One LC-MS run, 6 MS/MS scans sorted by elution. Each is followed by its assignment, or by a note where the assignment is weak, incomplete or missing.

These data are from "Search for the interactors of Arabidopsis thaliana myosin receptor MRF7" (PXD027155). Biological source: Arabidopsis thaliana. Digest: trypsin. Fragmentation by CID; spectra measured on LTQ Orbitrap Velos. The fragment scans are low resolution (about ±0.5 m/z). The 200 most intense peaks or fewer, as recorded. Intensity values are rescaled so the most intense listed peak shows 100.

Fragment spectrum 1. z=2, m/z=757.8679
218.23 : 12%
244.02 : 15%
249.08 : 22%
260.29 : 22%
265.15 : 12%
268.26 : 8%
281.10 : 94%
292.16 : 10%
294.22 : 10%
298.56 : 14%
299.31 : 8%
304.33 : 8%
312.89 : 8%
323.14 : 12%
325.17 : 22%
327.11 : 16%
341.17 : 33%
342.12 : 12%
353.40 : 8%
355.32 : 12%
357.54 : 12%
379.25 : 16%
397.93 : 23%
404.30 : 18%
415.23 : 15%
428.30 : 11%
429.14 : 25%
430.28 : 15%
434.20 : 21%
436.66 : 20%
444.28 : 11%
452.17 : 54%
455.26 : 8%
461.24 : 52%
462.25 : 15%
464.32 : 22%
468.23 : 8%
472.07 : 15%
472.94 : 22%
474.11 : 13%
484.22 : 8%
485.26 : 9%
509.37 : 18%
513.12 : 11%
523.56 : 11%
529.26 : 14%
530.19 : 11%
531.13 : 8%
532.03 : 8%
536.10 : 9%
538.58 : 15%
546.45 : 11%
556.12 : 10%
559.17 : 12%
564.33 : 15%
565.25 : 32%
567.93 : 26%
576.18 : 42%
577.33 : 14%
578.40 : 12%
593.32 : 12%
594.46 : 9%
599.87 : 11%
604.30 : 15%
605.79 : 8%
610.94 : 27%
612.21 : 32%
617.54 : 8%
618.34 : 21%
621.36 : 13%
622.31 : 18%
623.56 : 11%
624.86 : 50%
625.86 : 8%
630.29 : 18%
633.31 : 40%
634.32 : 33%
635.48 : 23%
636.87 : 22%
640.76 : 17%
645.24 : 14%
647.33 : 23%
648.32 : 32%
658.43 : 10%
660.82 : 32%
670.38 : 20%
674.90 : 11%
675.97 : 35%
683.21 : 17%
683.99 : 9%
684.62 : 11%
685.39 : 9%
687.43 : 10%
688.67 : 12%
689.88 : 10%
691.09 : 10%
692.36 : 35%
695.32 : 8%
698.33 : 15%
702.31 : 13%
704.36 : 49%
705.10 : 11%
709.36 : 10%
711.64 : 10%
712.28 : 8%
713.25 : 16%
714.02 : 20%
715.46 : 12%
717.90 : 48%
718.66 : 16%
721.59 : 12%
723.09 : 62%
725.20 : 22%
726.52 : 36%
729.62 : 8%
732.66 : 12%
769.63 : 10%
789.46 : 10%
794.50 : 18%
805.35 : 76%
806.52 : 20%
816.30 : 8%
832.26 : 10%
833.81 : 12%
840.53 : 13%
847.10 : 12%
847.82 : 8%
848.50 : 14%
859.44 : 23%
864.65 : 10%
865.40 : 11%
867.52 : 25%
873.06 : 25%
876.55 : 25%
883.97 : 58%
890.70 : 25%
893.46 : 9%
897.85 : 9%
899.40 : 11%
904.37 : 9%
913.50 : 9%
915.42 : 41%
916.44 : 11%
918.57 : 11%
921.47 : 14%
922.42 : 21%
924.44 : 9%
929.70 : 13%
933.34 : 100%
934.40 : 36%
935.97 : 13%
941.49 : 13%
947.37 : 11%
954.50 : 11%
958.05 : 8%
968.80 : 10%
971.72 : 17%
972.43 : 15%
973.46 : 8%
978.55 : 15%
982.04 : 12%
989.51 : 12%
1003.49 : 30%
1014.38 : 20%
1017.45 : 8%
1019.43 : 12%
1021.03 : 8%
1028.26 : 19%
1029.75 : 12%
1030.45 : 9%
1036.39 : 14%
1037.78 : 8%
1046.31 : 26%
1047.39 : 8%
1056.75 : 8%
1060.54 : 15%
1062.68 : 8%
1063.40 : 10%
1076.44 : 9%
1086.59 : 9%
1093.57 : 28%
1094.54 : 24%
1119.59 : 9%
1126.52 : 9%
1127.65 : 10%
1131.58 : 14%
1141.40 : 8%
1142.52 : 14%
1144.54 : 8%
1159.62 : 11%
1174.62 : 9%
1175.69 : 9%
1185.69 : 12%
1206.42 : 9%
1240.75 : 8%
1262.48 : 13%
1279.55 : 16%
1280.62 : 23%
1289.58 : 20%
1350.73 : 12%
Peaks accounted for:
218.23	y(2) +AK
404.30	y(3) +W
461.24	y(4) +G
633.31	y(5) +D[Carbamidomethyl]
704.36	y(6) +A
805.35	y(7) +T
933.34	y(8) +Q
1174.62	y(10) +QL
1289.58	y(11) +D
341.17	b(3) +QPD
323.14	b(3)-H2O
452.17	b(4)-NH3
565.25	b(5)-NH3
692.36	b(6)-H2O
865.40	b(8)-NH3
1279.55	b(11)-H2O
462.25	y(4) iso1
806.52	y(7) iso1
934.40	y(8) iso1
Peptide call: QPDQLQTAD[Carbamidomethyl]GWAK
Probability correct: 50%
Not ruled out: none found

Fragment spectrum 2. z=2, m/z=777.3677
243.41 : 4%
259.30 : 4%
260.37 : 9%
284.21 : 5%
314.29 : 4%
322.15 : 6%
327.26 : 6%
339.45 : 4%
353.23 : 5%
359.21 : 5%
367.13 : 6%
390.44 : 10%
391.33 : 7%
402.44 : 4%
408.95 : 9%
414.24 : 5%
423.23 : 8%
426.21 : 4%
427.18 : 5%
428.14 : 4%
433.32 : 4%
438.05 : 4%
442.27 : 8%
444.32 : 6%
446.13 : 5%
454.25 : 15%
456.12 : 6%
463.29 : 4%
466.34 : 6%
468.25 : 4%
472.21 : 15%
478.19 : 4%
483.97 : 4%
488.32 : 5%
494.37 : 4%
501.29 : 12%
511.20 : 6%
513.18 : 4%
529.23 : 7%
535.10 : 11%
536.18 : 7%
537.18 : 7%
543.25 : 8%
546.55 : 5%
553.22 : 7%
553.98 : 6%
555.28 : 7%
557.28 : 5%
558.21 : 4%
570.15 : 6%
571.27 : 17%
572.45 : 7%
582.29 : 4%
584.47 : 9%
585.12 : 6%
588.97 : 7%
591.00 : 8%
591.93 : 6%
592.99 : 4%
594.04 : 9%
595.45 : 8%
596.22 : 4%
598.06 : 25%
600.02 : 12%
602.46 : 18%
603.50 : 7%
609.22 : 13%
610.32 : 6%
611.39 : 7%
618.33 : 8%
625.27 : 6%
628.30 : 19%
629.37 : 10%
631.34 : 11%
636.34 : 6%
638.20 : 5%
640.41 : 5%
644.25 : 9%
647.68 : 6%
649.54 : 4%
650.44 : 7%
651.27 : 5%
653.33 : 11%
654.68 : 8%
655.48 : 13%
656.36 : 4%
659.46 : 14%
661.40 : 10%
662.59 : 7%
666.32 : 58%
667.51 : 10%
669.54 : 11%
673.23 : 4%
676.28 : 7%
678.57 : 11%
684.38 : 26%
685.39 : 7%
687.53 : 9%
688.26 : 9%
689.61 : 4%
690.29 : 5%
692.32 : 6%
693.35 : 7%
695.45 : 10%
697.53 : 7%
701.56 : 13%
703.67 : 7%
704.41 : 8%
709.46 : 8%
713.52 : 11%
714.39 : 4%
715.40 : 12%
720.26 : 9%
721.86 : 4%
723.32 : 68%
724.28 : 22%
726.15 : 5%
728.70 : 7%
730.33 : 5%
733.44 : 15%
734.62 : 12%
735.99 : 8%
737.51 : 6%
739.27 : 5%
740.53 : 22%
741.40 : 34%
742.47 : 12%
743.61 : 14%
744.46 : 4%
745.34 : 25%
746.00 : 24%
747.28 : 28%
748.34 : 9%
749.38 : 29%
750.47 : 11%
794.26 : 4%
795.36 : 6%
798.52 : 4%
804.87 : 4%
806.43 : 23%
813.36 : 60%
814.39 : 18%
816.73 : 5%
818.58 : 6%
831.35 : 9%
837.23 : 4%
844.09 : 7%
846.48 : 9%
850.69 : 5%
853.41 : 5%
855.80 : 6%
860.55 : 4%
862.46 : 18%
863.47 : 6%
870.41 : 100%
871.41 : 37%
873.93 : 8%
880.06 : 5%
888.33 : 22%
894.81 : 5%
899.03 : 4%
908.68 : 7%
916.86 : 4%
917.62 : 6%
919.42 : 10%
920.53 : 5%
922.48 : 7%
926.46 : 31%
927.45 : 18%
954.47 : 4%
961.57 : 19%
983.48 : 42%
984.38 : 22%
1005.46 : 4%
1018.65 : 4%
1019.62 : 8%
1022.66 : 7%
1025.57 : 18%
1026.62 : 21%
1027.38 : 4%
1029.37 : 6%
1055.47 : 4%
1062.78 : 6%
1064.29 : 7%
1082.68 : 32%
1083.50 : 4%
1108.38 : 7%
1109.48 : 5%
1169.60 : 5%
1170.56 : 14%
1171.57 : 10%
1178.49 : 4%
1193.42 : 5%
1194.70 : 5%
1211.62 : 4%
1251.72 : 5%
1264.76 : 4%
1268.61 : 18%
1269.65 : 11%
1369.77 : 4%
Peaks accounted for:
322.15	y(2) +M[Oxidation]R
423.23	y(3) +T
609.22	y(4) +E[Carbamidomethyl]
666.32	y(5) +G
723.32	y(6) +G
870.41	y(7) +F
983.48	y(8) +I
1082.68	y(9) +V
1211.62	y(10) +E
1268.61	y(11) +G
472.21	b(5)
571.27	b(6) +V
684.38	b(7) +I
831.35	b(8) +F
853.41	y(7)-NH3
454.25	b(5)-H2O
813.36	b(8)-H2O
543.25	a(6)
572.45	b(6) iso1
610.32	y(4) iso1
667.51	y(5) iso1
724.28	y(6) iso1
814.39	b(8)-H2O iso1
871.41	y(7) iso1
984.38	y(8) iso1
1083.50	y(9) iso1
1269.65	y(11) iso1
Peptide call: SPTGEVIFGGE[Carbamidomethyl]TM[Oxidation]R
Probability correct: 85%
Not ruled out: none found
Molecular formula: C65H104N18O24S

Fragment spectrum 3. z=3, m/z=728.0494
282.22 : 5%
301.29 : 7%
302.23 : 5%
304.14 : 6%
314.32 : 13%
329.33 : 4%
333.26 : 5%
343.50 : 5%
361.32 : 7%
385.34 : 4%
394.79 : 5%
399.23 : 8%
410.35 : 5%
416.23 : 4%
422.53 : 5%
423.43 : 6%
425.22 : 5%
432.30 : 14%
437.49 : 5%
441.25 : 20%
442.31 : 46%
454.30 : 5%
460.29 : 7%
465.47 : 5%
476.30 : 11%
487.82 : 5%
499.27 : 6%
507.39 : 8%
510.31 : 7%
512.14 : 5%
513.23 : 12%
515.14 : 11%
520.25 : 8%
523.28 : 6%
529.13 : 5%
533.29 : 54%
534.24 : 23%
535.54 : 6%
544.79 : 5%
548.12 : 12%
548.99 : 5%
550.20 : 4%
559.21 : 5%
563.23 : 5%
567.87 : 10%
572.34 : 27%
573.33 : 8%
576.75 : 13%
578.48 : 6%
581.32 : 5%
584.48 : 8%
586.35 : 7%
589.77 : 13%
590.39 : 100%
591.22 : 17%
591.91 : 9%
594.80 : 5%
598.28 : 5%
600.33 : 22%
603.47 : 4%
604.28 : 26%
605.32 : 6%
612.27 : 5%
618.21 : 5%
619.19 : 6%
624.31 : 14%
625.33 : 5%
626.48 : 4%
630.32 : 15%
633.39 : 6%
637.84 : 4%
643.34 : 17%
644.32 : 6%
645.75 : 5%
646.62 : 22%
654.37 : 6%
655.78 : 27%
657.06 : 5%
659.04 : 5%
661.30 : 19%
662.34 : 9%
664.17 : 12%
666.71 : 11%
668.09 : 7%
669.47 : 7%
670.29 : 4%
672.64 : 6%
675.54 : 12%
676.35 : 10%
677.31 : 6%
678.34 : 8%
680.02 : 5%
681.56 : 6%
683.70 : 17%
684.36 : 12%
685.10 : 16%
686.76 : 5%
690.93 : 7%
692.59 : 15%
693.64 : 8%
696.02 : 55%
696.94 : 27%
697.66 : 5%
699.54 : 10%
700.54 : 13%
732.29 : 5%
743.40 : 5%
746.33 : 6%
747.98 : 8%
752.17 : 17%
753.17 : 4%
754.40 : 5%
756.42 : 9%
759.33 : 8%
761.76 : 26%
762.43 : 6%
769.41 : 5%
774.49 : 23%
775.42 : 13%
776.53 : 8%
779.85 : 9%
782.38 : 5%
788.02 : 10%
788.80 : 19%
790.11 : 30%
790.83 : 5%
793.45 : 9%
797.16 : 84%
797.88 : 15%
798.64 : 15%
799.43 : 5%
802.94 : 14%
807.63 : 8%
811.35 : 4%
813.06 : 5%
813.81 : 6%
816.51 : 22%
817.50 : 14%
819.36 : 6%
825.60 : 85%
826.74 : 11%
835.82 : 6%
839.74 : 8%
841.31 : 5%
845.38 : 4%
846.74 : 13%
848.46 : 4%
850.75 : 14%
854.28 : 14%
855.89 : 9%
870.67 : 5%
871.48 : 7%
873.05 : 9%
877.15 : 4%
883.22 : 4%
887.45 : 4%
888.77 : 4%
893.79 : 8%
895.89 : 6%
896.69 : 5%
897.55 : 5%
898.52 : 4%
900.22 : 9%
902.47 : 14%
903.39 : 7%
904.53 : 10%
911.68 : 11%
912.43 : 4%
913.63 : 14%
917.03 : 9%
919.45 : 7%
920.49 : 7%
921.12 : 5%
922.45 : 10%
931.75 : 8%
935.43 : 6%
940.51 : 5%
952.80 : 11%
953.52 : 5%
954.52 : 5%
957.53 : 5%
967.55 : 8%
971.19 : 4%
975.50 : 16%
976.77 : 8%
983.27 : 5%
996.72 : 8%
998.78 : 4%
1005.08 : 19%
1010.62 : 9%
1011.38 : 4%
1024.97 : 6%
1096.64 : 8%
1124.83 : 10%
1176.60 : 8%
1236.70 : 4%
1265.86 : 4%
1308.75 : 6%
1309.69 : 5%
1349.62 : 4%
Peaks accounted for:
476.30	y(4)
533.29	y(5) +G
604.28	y(6) +A
816.51	y(8) +VI
572.34	y(11)++ +LLT
788.80	y(15)++
510.31	b(4)
754.40	b(6) +PF
811.35	b(7) +G
520.25	b(9)++ +NN
576.75	b(10)++ +L
790.11	b(14)++
825.60	b(15)++ +A
854.28	b(16)++ +G
904.53	b(17)++ +T
793.45	b(7)-H2O
534.24	y(5) iso1
605.32	y(6) iso1
817.50	y(8) iso1
Peptide call: [Carbamidomethyl]-HLSDPFGNNLLTVIAGTAER
Probability correct: 40%
Not ruled out: HLSD[Carbamidomethyl]PFGNNLLTVIAGTAER (confidence 15%); H[Carbamidomethyl]LSDPFGNNLLTVIAGTAER (confidence 10%)
The peaks do not settle the modification site.

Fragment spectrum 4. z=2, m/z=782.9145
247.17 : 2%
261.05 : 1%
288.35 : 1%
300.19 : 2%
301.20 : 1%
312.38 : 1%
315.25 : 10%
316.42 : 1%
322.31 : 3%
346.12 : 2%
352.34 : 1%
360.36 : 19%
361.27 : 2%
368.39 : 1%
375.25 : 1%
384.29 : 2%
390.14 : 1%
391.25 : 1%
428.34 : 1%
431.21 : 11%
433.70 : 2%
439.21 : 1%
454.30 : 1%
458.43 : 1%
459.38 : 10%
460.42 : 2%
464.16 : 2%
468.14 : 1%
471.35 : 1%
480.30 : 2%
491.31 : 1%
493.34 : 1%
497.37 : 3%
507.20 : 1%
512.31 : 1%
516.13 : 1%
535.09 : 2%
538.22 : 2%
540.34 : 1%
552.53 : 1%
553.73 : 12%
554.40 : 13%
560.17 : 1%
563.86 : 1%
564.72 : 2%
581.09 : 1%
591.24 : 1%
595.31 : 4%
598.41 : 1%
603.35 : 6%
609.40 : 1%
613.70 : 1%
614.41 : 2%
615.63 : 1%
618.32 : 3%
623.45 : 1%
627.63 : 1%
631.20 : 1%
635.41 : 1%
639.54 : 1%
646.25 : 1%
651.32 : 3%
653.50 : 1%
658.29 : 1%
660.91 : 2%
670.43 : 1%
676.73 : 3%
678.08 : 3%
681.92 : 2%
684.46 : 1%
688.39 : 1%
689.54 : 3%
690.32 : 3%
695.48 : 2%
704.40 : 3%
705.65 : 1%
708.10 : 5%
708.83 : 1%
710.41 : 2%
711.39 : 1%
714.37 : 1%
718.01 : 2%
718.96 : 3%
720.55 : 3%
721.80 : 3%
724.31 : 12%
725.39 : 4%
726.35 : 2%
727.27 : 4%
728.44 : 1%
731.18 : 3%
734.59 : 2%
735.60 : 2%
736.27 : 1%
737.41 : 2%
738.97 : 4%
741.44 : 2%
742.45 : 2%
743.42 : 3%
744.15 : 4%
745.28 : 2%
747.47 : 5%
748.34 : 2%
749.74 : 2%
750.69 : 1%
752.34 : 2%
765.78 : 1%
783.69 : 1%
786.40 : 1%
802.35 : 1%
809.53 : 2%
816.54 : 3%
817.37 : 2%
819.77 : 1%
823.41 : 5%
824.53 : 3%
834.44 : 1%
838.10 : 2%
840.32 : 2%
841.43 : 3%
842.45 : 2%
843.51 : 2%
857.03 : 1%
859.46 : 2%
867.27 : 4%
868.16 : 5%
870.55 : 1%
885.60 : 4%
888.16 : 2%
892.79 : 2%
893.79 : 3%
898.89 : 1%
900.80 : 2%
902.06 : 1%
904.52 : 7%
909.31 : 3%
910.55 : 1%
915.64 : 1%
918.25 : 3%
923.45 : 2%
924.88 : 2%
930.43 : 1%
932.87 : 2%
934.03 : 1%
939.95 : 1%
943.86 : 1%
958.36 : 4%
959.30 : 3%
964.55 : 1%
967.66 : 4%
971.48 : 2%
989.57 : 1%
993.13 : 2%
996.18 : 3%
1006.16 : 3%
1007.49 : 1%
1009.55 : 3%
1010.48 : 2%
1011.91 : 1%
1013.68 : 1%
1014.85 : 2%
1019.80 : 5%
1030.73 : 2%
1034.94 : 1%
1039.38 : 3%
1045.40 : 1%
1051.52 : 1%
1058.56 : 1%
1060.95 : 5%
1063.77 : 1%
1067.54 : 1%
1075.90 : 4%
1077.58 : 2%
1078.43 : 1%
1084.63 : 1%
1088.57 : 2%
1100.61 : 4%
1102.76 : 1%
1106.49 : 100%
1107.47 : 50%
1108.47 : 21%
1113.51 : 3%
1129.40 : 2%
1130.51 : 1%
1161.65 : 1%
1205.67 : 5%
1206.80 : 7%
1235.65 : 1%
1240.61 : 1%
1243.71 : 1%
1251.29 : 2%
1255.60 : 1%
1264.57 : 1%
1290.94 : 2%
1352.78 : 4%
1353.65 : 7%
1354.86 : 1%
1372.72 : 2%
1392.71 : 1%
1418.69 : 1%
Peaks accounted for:
322.31	y(2) +FR
595.31	y(4) +TD[Carbamidomethyl]
724.31	y(5) +E
823.41	y(6) +V
1009.55	y(7) +W
1106.49	y(8) +P
553.73	y(8)++
1205.67	y(9) +V
603.35	y(9)++
1352.78	y(10) +F
360.36	b(3) +VLF
459.38	b(4) +V
1088.57	y(8)-H2O
431.21	a(4)
361.27	b(3) iso1
460.42	b(4) iso1
725.39	y(5) iso1
824.53	y(6) iso1
1010.48	y(7) iso1
1107.47	y(8) iso1
Peptide call: VLFVPWVETD[Carbamidomethyl]FR
Probability correct: 50%
Not ruled out: VLFVPWVE[Carbamidomethyl]TDFR (confidence 25%)
The peaks do not settle the modification site.

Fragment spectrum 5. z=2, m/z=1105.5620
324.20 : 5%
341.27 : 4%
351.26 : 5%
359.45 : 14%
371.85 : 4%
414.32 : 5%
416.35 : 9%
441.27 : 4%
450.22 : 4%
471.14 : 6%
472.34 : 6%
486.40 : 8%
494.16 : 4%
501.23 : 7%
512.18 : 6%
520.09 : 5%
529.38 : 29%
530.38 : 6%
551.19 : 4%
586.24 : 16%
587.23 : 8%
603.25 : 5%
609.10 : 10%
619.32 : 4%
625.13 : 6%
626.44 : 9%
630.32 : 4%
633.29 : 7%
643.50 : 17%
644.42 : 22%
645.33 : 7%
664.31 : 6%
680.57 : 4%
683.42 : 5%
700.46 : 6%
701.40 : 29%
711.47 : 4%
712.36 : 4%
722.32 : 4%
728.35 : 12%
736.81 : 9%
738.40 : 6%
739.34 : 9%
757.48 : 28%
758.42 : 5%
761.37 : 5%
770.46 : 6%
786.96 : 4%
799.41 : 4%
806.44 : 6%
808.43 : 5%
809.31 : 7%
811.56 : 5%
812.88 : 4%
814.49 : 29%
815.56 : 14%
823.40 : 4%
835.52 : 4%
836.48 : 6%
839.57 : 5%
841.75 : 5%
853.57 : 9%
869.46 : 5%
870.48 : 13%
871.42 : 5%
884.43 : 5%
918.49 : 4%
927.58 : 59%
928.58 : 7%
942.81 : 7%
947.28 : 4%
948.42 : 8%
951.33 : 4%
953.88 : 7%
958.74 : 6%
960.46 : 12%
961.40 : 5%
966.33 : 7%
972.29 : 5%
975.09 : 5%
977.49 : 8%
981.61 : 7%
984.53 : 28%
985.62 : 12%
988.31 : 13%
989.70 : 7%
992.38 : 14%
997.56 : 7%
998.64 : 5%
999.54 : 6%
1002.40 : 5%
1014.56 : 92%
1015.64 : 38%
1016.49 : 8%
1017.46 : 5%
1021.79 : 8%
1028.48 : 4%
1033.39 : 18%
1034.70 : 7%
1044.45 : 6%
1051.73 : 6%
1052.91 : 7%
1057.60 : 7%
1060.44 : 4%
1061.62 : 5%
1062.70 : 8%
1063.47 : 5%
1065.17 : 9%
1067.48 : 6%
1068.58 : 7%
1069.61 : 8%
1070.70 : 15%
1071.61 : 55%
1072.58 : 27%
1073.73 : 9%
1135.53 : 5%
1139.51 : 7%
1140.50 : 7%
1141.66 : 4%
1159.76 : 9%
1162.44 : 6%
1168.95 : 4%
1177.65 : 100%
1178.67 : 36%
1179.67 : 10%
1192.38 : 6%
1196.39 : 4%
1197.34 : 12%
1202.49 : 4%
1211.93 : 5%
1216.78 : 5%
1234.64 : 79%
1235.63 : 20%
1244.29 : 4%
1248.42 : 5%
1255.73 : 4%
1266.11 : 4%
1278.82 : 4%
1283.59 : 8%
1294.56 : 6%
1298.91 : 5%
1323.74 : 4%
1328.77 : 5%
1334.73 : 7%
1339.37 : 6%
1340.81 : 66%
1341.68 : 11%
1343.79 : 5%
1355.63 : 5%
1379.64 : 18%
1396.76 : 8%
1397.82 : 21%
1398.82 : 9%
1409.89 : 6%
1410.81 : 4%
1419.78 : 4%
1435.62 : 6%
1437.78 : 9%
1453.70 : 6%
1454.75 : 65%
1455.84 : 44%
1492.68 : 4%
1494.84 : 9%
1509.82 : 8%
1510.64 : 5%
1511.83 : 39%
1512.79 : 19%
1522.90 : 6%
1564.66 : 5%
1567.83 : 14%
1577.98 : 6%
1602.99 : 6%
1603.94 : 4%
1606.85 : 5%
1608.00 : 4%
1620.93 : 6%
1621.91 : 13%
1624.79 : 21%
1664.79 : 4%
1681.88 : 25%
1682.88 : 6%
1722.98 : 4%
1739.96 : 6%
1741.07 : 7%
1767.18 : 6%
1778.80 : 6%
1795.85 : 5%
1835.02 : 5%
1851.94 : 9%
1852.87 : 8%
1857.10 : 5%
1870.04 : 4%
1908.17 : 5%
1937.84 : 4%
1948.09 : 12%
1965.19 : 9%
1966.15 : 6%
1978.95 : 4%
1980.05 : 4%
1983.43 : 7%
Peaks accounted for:
359.45	y(3) +IAR
472.34	y(4) +L
529.38	y(5) +G
644.42	y(6) +D
757.48	y(7) +I
927.58	y(9) +GL
1014.56	y(10) +S
1177.65	y(11) +Y
1340.81	y(12) +Y
1454.75	y(13) +N
1567.83	y(14) +I
1624.79	y(15) +G
1739.96	y(16) +D
471.14	b(4)
586.24	b(5) +D
1033.39	b(9)
1283.59	b(11) +YS
1453.70	b(13) +GL
1681.88	b(15) +ID
1851.94	b(17) +GL
341.27	y(3)-H2O
853.57	y(8)-NH3
997.56	y(10)-NH3
1159.76	y(11)-H2O
1323.74	y(12)-NH3
1437.78	y(13)-NH3
1606.85	y(15)-H2O
324.20	b(3)-H2O
738.40	b(7)-H2O
739.34	b(7)-NH3
1435.62	b(13)-H2O
1664.79	b(15)-NH3
728.35	a(7)
626.44	y(6)-H2O or b(6)-NH3
870.48	b(8) or y(8)
530.38	y(5) iso1
587.23	b(5) iso1
645.33	y(6) iso1
758.42	y(7) iso1
928.58	y(9) iso1
998.64	y(10)-NH3 iso1
1015.64	y(10) iso1
1178.67	y(11) iso1
1341.68	y(12) iso1
1455.84	y(13) iso1
1608.00	y(15)-H2O iso1
1682.88	b(15) iso1
1741.07	y(16) iso1
1852.87	b(17) iso1
Peptide call: [Carbamidomethyl]-GINEDGINYYSGLIDGLIAR
Probability correct: 40%
Not ruled out: GINED[Carbamidomethyl]GINYYSGLIDGLIAR (confidence 20%); GINE[Carbamidomethyl]DGINYYSGLIDGLIAR (confidence 10%)
The peaks do not settle the modification site.

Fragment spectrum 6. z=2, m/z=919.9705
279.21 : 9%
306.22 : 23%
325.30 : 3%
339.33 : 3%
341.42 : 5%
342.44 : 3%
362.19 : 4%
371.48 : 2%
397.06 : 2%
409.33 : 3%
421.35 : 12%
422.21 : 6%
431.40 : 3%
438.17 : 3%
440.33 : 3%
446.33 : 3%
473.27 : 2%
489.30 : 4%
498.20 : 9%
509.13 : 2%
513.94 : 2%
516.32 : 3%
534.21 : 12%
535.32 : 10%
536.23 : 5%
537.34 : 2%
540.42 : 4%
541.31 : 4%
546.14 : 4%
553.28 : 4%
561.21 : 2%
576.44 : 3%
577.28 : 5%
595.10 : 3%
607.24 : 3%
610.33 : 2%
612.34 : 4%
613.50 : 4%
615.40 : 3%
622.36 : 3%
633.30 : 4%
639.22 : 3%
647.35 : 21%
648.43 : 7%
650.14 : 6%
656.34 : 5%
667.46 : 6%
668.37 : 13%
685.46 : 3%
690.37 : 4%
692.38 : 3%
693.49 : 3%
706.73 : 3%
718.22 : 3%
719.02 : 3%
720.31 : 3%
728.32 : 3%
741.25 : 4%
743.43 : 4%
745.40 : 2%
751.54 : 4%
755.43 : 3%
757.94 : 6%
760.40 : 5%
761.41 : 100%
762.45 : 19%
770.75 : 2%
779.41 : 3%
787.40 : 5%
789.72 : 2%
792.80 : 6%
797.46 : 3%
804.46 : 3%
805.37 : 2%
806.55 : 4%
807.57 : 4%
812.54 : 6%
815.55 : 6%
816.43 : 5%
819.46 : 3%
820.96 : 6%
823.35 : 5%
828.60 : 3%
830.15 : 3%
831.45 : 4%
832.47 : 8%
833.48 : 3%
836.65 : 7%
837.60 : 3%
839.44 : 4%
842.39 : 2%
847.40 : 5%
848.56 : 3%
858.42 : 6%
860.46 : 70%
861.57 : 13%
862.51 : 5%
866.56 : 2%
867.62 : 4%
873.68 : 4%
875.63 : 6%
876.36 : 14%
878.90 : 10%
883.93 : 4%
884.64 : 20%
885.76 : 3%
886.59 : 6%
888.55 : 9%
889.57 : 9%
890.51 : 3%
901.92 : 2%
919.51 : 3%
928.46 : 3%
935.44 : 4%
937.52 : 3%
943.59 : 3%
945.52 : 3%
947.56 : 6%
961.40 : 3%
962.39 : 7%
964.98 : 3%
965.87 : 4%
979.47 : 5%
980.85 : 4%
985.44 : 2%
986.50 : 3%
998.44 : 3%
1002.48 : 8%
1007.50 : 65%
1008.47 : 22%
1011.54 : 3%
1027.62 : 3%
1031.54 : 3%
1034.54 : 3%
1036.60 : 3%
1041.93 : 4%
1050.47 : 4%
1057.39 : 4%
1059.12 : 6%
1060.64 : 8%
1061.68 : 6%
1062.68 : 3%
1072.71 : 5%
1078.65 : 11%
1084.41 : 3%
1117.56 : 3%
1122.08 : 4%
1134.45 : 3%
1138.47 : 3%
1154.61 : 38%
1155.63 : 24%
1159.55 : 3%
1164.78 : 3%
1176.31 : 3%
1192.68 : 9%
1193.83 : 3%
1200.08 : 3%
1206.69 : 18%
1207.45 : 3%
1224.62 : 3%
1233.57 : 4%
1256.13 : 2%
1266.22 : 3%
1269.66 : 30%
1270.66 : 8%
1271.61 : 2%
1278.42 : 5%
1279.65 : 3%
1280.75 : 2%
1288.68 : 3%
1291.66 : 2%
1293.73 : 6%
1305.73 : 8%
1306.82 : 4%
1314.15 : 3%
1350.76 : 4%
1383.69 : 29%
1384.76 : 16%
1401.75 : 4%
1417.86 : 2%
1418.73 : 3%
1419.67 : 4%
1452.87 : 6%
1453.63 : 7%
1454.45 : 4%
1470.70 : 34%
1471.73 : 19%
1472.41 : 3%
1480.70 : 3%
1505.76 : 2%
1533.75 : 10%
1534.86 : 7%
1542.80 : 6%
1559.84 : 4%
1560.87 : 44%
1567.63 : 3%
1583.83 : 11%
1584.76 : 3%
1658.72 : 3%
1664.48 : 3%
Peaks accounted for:
279.21	y(2) +PY
489.30	y(4) +PI
647.35	y(6) +TG
760.40	y(7) +L
888.55	y(8) +Q
1206.69	y(11) +GFN
1305.73	y(12) +V
534.21	b(5)
633.30	b(6) +V
690.37	b(7) +G
1192.68	b(11)
1293.73	b(12) +T
1350.76	b(13) +G
1560.87	b(15) +PI
516.32	b(5)-H2O
615.40	b(6)-H2O
819.46	b(8)-H2O
1542.80	b(15)-H2O
648.43	y(6) iso1
1193.83	b(11) iso1
1306.82	y(12) iso1
Peptide call: ATVFDVGFNQLTGPIPY
Probability correct: 90%
Not ruled out: none found
Molecular formula: C87H127N19O25 | Termini: one end was not made by the enzyme